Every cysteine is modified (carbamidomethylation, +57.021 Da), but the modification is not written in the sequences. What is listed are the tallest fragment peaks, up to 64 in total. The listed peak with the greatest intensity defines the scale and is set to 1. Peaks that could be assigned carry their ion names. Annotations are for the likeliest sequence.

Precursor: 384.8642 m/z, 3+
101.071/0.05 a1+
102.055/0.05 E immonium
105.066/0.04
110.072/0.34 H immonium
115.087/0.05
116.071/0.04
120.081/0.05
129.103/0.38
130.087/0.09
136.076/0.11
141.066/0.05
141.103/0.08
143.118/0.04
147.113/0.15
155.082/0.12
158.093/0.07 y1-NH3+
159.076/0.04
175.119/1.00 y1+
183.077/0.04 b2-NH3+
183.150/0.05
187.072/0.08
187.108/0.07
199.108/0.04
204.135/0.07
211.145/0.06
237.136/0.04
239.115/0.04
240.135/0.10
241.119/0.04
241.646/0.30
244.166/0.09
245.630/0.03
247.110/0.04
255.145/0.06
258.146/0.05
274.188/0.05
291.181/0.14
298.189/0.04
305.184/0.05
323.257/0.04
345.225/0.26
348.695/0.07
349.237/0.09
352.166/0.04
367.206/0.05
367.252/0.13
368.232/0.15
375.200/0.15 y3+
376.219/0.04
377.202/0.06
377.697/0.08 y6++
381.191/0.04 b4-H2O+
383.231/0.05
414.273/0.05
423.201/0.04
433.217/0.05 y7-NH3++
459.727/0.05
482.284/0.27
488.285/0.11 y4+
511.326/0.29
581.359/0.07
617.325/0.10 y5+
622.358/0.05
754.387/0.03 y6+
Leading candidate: QAAQHELAER
Chance of being right: 0.99
Formula: C47H77N17O17 | Theoretical neutral mass: 1151.5683 Da | Matched intensity: 32% | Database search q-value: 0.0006 | Measured neutral mass: 1151.571 Da | Residues whose order the peaks leave open: Q1-Q4, A8-E9

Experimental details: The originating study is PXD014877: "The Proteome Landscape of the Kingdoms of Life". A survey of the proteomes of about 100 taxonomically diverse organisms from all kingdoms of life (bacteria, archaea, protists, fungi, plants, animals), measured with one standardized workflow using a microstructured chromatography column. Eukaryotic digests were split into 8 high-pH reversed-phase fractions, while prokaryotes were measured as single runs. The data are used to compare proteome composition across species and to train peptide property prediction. The sample: organism: Gallus gallus; fraction: high-pH fraction 7. Protein digestion was performed with trypsin. Instrument: Q Exactive, HCD.